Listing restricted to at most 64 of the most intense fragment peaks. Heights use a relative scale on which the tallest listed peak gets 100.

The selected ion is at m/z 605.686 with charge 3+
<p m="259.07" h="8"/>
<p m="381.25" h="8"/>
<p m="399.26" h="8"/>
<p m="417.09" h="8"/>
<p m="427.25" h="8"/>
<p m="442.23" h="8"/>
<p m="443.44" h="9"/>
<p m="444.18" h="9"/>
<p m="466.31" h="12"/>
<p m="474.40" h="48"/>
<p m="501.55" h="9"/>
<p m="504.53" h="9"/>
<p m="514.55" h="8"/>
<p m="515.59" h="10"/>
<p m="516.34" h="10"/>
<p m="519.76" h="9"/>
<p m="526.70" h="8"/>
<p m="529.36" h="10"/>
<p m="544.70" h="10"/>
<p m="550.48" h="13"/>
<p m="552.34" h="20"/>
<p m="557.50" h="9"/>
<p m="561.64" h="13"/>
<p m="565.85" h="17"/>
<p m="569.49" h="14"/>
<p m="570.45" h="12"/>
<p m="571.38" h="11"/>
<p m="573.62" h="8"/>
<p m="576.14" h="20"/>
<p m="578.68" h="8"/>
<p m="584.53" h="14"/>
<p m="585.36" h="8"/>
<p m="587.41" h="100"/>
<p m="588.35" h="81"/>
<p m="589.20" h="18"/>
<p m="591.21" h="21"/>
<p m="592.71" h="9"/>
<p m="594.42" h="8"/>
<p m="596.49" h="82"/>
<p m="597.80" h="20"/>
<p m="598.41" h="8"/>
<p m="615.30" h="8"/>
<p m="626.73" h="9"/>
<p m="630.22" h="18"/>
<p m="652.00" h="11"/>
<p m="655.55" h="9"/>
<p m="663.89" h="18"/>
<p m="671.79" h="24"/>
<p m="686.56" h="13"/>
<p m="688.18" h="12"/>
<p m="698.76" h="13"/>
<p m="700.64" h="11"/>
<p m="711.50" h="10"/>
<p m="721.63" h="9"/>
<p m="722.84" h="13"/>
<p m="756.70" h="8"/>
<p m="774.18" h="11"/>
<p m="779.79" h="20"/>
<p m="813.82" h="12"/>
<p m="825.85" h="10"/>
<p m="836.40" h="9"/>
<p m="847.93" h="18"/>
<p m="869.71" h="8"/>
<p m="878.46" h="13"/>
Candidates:
* GSLLAALAEAAFLIGIER (prob. 0.99)
Monoisotopic mass: 1814.0302 Da
Explained intensity: 25%
Observed mass: 1814.036 Da
Residues whose order the peaks leave open: G1-S2, L4-A5, L7-F12, G15-I16, E17-R18
Peaks accounted for: y_5 = 587.41; y_4 = 474.40; b_14²⁺ = 671.79; y_15²⁺ = 779.79; y_6 = 700.64; y_12²⁺ = 652.00; y_16²⁺ = 836.40; b_16²⁺ = 756.70; a_7 = 598.41; b_5 = 442.23; y_3-H2O = 399.26

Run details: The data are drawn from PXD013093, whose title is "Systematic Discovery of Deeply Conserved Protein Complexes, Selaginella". The material is from Selaginella moellendorffii. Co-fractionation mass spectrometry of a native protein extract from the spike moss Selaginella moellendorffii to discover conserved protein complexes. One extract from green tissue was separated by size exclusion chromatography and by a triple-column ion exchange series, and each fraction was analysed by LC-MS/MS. The sample: run type: fraction series; material: green tissue; extract: native protein extract, size exclusion chromatography; fraction: SEC fraction 20. The protease used was trypsin. Acquired on Orbitrap Fusion Lumos. Fragment tolerance: 0.5 m/z.